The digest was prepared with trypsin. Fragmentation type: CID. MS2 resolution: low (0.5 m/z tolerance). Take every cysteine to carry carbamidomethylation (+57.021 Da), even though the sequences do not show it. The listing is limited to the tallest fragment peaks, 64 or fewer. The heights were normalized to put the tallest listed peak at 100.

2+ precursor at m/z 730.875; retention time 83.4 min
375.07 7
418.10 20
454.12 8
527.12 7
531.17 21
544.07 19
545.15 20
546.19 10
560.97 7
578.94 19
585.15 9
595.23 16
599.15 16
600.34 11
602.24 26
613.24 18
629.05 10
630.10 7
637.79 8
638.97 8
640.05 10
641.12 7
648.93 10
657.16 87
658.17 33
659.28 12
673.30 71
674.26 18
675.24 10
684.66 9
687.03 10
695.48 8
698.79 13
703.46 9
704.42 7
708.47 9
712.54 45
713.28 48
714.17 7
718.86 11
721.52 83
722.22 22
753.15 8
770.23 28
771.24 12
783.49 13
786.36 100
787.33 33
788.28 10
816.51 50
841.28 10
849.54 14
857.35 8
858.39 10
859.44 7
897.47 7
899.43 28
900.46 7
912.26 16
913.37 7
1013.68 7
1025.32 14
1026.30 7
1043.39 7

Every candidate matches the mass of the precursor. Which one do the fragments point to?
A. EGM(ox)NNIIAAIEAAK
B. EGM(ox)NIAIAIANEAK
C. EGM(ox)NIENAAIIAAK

Option A: EGM(ox)NNIIAAIEAAK.

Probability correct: 99%
Ions assigned:
418.10 → y4
531.17 → y5
602.24 → y6
673.30 → y7
786.36 → y8
899.43 → y9
637.79 → y12++
1043.39 → b10
544.07 → b5-H2O
545.15 → b5-NH3
657.16 → b6-H2O
770.23 → b7-H2O
841.28 → b8-H2O
912.26 → b9-H2O
1025.32 → b10-H2O
721.52 → parent-H2O++
658.17 → b6-H2O isotope
674.26 → y7 isotope
787.33 → y8 isotope
900.46 → y9 isotope